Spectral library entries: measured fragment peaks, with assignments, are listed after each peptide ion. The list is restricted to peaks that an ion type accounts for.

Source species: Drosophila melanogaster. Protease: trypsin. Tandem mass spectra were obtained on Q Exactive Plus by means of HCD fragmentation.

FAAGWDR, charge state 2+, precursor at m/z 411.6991
120.081(100) immonium F;
129.066(2) int(AG);
143.082(2) int(AA);
159.092(2) immonium W;
175.119(10) y1;
191.118(48) a2;
219.113(32) b2;
273.120(1) y2-NH3;
290.149(2) b3;
476.226(3) y3;
533.247(13) b5;
604.285(36) y5;
675.322(11) y6
Certainty: high, 99%